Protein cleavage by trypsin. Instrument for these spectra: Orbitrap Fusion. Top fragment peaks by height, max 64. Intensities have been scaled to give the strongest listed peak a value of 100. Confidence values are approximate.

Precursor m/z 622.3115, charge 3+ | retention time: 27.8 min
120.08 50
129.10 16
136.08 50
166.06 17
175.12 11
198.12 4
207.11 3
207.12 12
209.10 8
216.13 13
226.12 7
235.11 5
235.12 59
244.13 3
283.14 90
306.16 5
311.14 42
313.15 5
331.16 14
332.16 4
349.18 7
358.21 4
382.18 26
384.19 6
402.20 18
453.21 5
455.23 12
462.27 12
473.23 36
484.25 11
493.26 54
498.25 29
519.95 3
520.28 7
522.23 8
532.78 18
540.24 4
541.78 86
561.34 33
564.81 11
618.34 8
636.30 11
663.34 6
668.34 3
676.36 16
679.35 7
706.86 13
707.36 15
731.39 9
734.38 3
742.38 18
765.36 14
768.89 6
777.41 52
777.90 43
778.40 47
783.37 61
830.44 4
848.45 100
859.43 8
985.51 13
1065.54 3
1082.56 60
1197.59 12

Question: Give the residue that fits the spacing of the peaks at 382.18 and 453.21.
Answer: They sit 71.03 apart, and that matches alanine (A) (residue mass 71.04).

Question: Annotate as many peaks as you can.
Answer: 848.45 -> y8 | 283.14 -> a2 | 541.78 -> y10²⁺ | 783.37 -> b7 | 1082.56 -> y10 | 235.12 -> internal PH | 493.26 -> y9²⁺ | 777.41 -> y7 | 136.08 -> imm(Y) | 120.08 -> imm(F) | 778.40 -> y15²⁺ 13C | 777.90 -> y15²⁺ | 311.14 -> b2 | 561.34 -> y5 | 382.18 -> b3 | 742.38 -> y14²⁺ | 402.20 -> internal ASKD | 532.78 -> y10-H2O²⁺ | 676.36 -> y6 | 707.36 -> y13²⁺ 13C | 331.16 -> internal SKD | 765.36 -> b7-H2O | 706.86 -> y13²⁺ | 985.51 -> y9 | 216.13 -> internal SK | 207.12 -> internal PH-CO | 1197.59 -> y11 | 462.27 -> y4 | 175.12 -> y1 | 484.25 -> y9-H2O²⁺ | 209.10 -> internal HA | 859.43 -> y16²⁺ | 522.23 -> b5-H2O | 349.18 -> y3 | 663.34 -> y12²⁺ | 768.89 -> y15-H2O²⁺ | 313.15 -> internal SKD-H2O | 453.21 -> b4 | 306.16 -> internal PHA | 235.11 -> internal YA | 830.44 -> y8-H2O | 358.21 -> internal AASK | 198.12 -> internal SK-H2O | 332.16 -> y3-NH3 | 540.24 -> b5 | 668.34 -> b6 | 244.13 -> internal KD | 207.11 -> internal YA-CO

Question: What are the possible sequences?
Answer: FYAASKDPHATDVISSR
Certainty: very strong

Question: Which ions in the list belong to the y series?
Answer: y1, y3, y4, y5, y6, y7, y8, y9, y10, y11, y12, y13, y14, y15 and y16.

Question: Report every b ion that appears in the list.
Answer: b2, b3, b4, b5, b6 and b7.

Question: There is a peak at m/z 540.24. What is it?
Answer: The peak at m/z 540.24 is b5: the first 5 residues (FYAAS), charge 1+.

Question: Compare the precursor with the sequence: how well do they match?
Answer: That is an error of +0.6 ppm, since the calculated m/z is 622.3111.